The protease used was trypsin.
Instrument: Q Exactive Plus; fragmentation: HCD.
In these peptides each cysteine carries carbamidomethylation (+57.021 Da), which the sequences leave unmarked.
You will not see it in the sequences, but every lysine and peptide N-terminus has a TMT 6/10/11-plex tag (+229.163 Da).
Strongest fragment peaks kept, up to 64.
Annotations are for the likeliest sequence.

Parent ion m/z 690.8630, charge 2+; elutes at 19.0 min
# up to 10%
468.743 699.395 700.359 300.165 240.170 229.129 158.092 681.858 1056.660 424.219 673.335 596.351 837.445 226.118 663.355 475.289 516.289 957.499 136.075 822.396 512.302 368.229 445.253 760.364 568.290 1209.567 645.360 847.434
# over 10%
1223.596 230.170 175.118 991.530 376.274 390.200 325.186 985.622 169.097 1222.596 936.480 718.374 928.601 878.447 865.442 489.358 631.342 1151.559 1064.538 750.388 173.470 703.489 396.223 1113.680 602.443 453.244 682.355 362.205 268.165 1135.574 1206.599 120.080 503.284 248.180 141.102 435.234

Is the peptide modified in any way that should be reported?
No modification to report.

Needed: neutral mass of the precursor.
1379.711 Da, i.e. (m/z − 1.00728) × 2.

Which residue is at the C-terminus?
R (arginine).

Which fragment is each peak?
175.118 is y1 +R | 445.253 is y4 +QAA | 516.289 is y5 +A | 663.355 is y6 +F | 750.388 is y7 +S | 878.447 is y8 +Q | 991.530 is y9 +L | 390.200 is b1 +C | 503.284 is b2 +L | 631.342 is b3 +Q | 718.374 is b4 +S | 865.442 is b5 +F | 936.480 is b6 +A | 1064.538 is b7 +Q | 1135.574 is b8 +A | 158.092 is y1-NH3 | 229.129 is y2-NH3 | 300.165 is y3-NH3 | 700.359 is b4-H2O | 847.434 is b5-H2O | 362.205 is a1 | 475.289 is a2 | 837.445 is a5 | 681.858 is precursor-H2O++ | 682.355 is precursor-NH3++ | 120.080 is Imm-F | 230.170 is tag ion

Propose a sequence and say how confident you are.
CLQSFAQAAR
Confidence: 0.99